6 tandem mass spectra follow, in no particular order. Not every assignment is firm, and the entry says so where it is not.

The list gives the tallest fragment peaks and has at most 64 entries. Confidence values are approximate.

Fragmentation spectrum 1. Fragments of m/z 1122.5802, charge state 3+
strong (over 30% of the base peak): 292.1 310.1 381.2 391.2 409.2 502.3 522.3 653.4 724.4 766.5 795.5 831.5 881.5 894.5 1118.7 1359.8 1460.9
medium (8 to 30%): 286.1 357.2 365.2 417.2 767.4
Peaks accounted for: 365.2 (y3+); 502.3 (y4+); 831.5 (y7+); 1118.7 (y10+); 1359.8 (y13+); 1460.9 (y14+); 881.5 (y26+++); 310.1 (b3+); 409.2 (b4+); 522.3 (b5+); 653.4 (b6+); 724.4 (b7+); 795.5 (b8+); 894.5 (b9+); 292.1 (b3-H2O+); 391.2 (b4-H2O+); 381.2 (a4+)
Best match: [Formyl]-HGSVIMAAVGEAIGKIDDLTGALSSLSELHAFK (toss-up, 40%) or something unlisted (toss-up, 60%)

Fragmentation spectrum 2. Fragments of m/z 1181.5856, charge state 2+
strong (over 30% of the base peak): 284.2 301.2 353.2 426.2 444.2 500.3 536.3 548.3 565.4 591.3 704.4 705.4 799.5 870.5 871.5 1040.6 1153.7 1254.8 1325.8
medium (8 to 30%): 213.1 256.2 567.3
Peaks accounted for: 565.4 (y5+); 799.5 (y7+); 870.5 (y8+); 1040.6 (y10+); 1153.7 (y11+); 1254.8 (y12+); 1325.8 (y13+); 213.1 (b2+); 284.2 (b3+); 444.2 (b4+); 591.3 (b5+); 704.4 (b6+); 548.3 (y5-NH3+); 426.2 (b4-H2O+); 256.2 (a3+)
Best match: [Formyl]-LAAC[Carbamidomethyl]FLDSMATLGLAAYGYGIR (very likely, 90%)

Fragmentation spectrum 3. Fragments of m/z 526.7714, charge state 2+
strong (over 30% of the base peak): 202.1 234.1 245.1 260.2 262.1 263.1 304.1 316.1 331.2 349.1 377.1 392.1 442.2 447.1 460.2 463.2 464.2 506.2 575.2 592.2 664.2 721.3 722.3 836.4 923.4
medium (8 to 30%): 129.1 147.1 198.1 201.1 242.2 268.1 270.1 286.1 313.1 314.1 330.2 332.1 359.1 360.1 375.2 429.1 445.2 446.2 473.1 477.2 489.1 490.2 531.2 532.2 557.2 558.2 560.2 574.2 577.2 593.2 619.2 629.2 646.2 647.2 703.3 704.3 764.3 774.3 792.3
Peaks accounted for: 147.1 (y1+); 260.2 (y2+); 331.2 (y3+); 460.2 (y4+); 575.2 (y5+); 722.3 (y6+); 836.4 (y7+); 923.4 (y8+); 330.2 (b3+); 477.2 (b4+); 592.2 (b5+); 721.3 (b6+); 792.3 (b7+); 129.1 (y1-H2O+); 242.2 (y2-H2O+); 198.1 (b2-H2O+); 313.1 (b3-NH3+); 574.2 (b5-H2O+); 703.3 (b6-H2O+); 704.3 (b6-NH3+); 774.3 (b7-H2O+); 764.3 (a7+)
Best match: KSNFDEALK picked at isotope +1 (near certain, 99%)

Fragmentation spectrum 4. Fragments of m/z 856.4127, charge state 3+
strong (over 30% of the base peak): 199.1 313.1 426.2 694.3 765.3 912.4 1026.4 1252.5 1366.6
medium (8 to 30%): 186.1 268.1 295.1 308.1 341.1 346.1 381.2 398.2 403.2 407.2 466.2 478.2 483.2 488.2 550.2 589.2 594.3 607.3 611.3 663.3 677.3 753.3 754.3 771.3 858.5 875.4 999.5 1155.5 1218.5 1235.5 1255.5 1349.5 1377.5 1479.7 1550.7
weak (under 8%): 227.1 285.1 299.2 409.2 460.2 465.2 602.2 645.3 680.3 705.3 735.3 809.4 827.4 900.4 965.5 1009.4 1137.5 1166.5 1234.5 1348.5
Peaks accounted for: 403.2 (y3+); 550.2 (y4+); 607.3 (y5+); 694.3 (y6+); 765.3 (y7+); 912.4 (y8+); 1026.4 (y9+); 1155.5 (y10+); 1252.5 (y11+); 1366.6 (y12+); 1479.7 (y13+); 1550.7 (y14+); 199.1 (b2+); 313.1 (b3+); 426.2 (b4+); 483.2 (b5+); 611.3 (b6+); 771.3 (b7+); 589.2 (y5-H2O+); 677.3 (y6-NH3+); 1137.5 (y10-H2O+); 1234.5 (y11-H2O+); 1235.5 (y11-NH3+); 1348.5 (y12-H2O+); 1349.5 (y12-NH3+); 295.1 (b3-H2O+); 409.2 (b4-NH3+); 465.2 (b5-H2O+); 466.2 (b5-NH3+); 594.3 (b6-NH3+); 753.3 (b7-H2O+); 900.4 (b8-H2O+); 999.5 (b9-H2O+); 285.1 (a3+); 398.2 (a4+)
Best match: [Formyl]-VANLGQC[Carbamidomethyl]FVAINPENFASGFNNR (likely, 80%) or something unlisted (long shot, 20%)

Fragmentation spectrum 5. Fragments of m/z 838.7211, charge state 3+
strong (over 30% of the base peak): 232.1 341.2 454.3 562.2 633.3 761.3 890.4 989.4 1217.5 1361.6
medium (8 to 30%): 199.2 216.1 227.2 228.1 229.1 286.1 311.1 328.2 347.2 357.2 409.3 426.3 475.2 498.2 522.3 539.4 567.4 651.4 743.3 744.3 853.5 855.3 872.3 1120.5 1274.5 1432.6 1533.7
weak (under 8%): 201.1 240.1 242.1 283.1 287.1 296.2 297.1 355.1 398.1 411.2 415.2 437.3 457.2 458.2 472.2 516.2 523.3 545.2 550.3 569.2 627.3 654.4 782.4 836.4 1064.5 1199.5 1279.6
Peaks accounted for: no ion series assigned
Best match: unknown

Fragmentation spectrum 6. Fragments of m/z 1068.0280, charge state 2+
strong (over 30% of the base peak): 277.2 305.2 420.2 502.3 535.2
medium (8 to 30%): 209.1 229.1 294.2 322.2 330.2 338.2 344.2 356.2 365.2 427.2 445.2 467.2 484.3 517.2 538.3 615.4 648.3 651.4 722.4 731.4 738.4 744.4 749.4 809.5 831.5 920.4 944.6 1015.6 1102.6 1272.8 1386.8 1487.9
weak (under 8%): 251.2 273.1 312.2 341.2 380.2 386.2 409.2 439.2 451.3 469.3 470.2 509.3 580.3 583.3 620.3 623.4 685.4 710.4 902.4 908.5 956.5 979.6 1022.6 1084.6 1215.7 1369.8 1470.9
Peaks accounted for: 294.2 (y2+); 365.2 (y3+); 502.3 (y4+); 615.4 (y5+); 744.4 (y6+); 831.5 (y7+); 944.6 (y8+); 1015.6 (y9+); 1102.6 (y10+); 1215.7 (y11+); 1272.8 (y12+); 1386.8 (y13+); 1487.9 (y14+); 305.2 (b2+); 420.2 (b3+); 535.2 (b4+); 648.3 (b5+); 749.4 (b6+); 920.4 (b8+); 484.3 (y4-H2O+); 1084.6 (y10-H2O+); 1369.8 (y13-NH3+); 1470.9 (y14-NH3+); 517.2 (b4-H2O+); 731.4 (b6-H2O+); 902.4 (b8-H2O+); 277.2 (a2+); 620.3 (a5+)
Best match: [Formyl]-YIDDLTNGLSALSELHAFK (very likely, 90%)

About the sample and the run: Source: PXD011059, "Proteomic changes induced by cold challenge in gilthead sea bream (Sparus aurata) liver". Source organism: Sparus aurata. Proteolytic enzyme: trypsin. MS used: Q-Tof Ultima. The fragment scans are low resolution (about ±0.5 m/z).